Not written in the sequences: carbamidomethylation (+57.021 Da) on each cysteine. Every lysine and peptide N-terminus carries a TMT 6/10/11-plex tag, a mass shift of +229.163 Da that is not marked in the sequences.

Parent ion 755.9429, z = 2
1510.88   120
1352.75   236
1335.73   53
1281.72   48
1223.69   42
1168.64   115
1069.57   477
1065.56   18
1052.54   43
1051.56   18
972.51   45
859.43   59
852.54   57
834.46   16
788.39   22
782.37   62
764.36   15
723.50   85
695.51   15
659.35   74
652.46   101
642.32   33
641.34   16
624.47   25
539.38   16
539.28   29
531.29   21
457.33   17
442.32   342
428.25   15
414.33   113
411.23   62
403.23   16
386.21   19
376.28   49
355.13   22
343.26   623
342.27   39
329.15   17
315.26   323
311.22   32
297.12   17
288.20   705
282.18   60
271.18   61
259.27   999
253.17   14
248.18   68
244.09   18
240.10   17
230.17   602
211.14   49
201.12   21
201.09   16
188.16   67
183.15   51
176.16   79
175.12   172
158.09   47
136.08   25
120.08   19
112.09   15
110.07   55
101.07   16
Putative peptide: LVPLAEQGADLR [very high]
Mods: only the fixed ones
Chemical formula: C64[13C]4H116N17[15N]O20
Calculated mass: 1509.8718 Da
Precursor error: -0.4 ppm
Cleavages seen: 10 of 11
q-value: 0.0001
Protein match: Anti-sigma-B factor antagonist (rsbV, P17903)
Protein's organism: Bacillus subtilis
Explained peaks: 288.20 = y(2) | 343.26 = b(1) | 230.17 = cleaved tag | 1069.57 = y(10) | 442.32 = b(2) | 315.26 = a(1) | 175.12 = y(1) | 1510.88 = prec | 1168.64 = y(11) | 414.33 = a(2) | 652.46 = b(4) | 723.50 = b(5) | 659.35 = y(6) | 411.23 = int PLAE | 271.18 = y(2)-NH3 | 282.18 = int PLA | 859.43 = y(8) | 852.54 = b(6) | 183.15 = int PL-CO | 211.14 = int PL | 158.09 = y(1)-NH3 | 972.51 = y(9) | 1052.54 = y(10)-NH3 | 1223.69 = b(10) | 642.32 = y(6)-NH3 | 539.28 = int PLAEQ | 624.47 = a(4) | 788.39 = y(7) | 531.29 = y(5) | 386.21 = y(3)-NH3 | 1051.56 = y(10)-H2O | 244.09 = int GAD | 329.15 = int AEQ | 403.23 = y(3) | 539.38 = b(3) | 101.07 = immonium Q | 641.34 = y(6)-H2O | 201.09 = int AE | 695.51 = a(5) | 112.09 = immonium R-NH3

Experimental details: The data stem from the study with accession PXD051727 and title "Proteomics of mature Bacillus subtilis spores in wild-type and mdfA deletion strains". Source species: Bacillus subtilis PY79. Sample conditions: strain: PY79; material: mature spores; extract: high pH reversed-phase peptide fraction; fraction: 4. Proteolysis was carried out with trypsin. Spectra from Orbitrap Fusion.